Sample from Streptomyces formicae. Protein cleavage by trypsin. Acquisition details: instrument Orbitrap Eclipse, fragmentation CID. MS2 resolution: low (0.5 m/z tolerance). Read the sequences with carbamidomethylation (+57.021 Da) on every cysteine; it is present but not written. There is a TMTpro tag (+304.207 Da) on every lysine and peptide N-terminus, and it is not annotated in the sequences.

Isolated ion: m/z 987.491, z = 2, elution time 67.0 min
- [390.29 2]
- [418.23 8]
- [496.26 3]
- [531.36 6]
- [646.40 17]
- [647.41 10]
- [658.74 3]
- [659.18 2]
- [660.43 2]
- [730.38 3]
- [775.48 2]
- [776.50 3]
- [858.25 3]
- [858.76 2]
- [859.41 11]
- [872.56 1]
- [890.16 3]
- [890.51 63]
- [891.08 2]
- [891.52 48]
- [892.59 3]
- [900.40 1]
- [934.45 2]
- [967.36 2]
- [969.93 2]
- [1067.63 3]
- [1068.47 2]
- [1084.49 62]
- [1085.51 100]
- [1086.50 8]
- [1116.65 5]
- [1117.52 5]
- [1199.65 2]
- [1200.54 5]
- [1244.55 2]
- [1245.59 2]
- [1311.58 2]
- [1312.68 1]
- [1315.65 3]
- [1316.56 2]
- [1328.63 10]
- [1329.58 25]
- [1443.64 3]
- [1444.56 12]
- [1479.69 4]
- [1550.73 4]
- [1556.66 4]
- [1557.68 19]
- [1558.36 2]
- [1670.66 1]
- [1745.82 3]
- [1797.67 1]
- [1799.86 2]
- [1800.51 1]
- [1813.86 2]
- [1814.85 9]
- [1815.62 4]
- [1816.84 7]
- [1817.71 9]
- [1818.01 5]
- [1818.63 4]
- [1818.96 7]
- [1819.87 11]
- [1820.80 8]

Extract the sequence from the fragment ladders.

At charge 2+, a precursor m/z of 987.491 gives a neutral mass of 1972.967 Da.

Stepping through the y ions from the C-terminus, beginning from water plus a proton (19.018):
y 496.26: +477.24 = a gap, not read here
y 659.18: +162.92 = Y
y 730.38: +71.20 = A
y 858.25: +127.87 = Q
y 1084.49: +226.24 = a gap that may be E + P, or L/I + L/I (this step gives no order)
y 1199.65: +115.16 = D
y 1328.63: +128.98 = E
y 1443.64: +115.01 = D
y 1556.66: +113.02 = L/I
Delta (MH+ - last y): 417.31 = L/I with the terminal +304.21

With a proton (1.007) as the starting point, the b ladder from the N-terminus reads:
b1 418.23: +417.22 = L/I with the terminal +304.21
b2 531.36: +113.13 = L/I
b3 646.40: +115.04 = D
b4 775.48: +129.08 = E
b5 890.51: +115.03 = D
b7 1116.65: +226.14 = a gap that may be E + P, or L/I + L/I (this step gives no order)
b9 1315.65: +199.00 = a gap that may be A + Q (this step gives no order)
b 1799.86: +484.21 = a gap, not read here
Difference between MH+ less water and the last b ion: 156.10 = R

b 1799.86 plus y 496.26 differs from the neutral mass plus two protons by 321.14 = a gap, not read here

Combined: LLDED<226.14>QAY<321.14>R. These steps give only the mass of each gap. Mass does not tell L from I, so L stands for either.

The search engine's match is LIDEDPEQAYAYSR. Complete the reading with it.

Gap 226.14 -> PE (226.095)
Gap 321.14 -> AYS (321.132)
Whole peptide: calculated 1972.970 Da, measured 1972.967.

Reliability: high, 99%
Ions assigned:
890.51 b5
1084.49 y9
646.40 b3
1328.63 y11
418.23 b1
531.36 b2
1116.65 b7
1556.66 y13
858.25 y7
1443.64 y12
496.26 y4
1315.65 b9
730.38 y6
1199.65 y10
1311.58 y11-NH3
659.18 y5
775.48 b4
390.29 a1
1316.56 b9 M+1
1799.86 b13
1312.68 y11-NH3 M+1